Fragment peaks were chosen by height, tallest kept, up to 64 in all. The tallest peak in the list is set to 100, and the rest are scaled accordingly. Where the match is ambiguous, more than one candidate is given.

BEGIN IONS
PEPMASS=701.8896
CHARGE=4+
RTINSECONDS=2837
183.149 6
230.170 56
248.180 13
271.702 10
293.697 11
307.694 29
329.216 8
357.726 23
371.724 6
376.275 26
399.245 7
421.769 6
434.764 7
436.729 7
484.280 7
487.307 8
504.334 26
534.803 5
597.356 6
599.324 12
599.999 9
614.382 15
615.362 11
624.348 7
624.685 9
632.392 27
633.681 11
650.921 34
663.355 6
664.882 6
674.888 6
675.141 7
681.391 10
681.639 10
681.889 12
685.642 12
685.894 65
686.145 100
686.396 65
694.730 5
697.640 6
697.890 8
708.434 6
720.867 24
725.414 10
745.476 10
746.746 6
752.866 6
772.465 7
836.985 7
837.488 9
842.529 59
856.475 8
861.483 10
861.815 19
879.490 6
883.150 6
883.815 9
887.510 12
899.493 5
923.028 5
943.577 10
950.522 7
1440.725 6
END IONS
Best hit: [TMT6plex]-IRDQM[Oxidation]AATEQDK[TMT6plex]TPLQQK[TMT6plex] (confident)
Modified residues: a TMT 6/10/11-plex tag on the N-terminus, oxidation on M5, a TMT 6/10/11-plex tag on K12 and a TMT 6/10/11-plex tag on K18
Theoretical neutral mass: 2803.5471 Da
Error: -6.3 ppm
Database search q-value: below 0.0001
Protein: Calcium-transporting ATPase (ATP2A1, A0A5F5PZQ9)
Residues: 235-252
Precursor neutral mass: 2803.529 Da
Assignments: [(230.170, "tag ion"), (307.694, "b3 2+"), (371.724, "b4 2+"), (376.275, "y1"), (421.769, "y5 2+"), (436.729, "b5-NH3 2+"), (487.307, "y2-NH3"), (504.334, "y2"), (597.356, "b3-NH3"), (614.382, "b3"), (615.362, "y3-NH3"), (632.392, "y3"), (650.921, "y7 2+"), (685.894, "p-CH4SO 4+"), (686.145, "p-CH4SO 4+ isotope"), (686.396, "p-CH4SO 4+ 2nd isotope"), (697.640, "p-NH3 4+"), (697.890, "p-NH3 4+ isotope"), (708.434, "y8 2+"), (725.414, "b4-NH3"), (745.476, "y4"), (752.866, "b11 2+"), (772.465, "y9 2+"), (836.985, "y10 2+"), (837.488, "y10 2+ isotope"), (842.529, "y5"), (887.510, "y11 2+"), (923.028, "y12 2+"), (943.577, "y6"), (1440.725, "b11-CH4SO")]

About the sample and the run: This one is from Equus caballus. Snap-frozen gluteus medius lysed in RIPA with protease inhibitors, FASP trypsin digestion, TMT11 labelling, fractionation, 125 min PepMap RSLC nanoLC, Q Exactive HF-X, top-20 HCD (120k MS1, 45k MS2). The peptides come from proteins digested with trypsin.